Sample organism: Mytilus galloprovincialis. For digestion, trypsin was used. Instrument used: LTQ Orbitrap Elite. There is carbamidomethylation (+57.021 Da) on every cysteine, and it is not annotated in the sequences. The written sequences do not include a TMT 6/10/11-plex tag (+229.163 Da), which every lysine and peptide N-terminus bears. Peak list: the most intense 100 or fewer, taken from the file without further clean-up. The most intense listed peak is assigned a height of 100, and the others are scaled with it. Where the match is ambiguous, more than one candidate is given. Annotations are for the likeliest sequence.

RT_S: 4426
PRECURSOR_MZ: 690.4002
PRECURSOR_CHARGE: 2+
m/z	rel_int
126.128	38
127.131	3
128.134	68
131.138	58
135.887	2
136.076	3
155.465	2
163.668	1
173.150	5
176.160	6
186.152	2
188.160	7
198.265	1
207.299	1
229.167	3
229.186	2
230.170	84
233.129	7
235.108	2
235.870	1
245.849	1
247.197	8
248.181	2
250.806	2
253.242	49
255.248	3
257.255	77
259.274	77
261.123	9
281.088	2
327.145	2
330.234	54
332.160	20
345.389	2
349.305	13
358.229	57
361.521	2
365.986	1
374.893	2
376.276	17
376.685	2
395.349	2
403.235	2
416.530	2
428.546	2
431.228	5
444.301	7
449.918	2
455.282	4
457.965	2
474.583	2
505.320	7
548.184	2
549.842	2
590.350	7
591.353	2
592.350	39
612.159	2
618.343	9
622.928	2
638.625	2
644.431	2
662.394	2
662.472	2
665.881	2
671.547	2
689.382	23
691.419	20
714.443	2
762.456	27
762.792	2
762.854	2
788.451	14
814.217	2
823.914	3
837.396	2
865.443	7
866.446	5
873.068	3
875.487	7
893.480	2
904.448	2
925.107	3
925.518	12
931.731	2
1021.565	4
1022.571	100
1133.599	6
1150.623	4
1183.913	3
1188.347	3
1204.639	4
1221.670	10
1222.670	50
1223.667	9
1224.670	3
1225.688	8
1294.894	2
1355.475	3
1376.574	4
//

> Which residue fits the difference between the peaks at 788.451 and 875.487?
With a residue mass of 87.032, serine (S) matches the gap of 87.036.

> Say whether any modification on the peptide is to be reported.
No, none.

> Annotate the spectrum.
376.276,y1
505.320,y2
592.350,y3
762.456,y5
925.518,y6
1022.571,y7
358.229,b1
455.282,b2
618.343,b3
788.451,b5
875.487,b6
330.234,a1
590.350,a3
332.160,internal PYA
431.228,internal PYAV
136.076,immonium Y
230.170,cleaved tag
126.128,reporter
127.131,reporter
128.134,reporter
131.138,reporter
591.353,a3 13C

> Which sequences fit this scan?
QPYAVSEK (secure, 99%)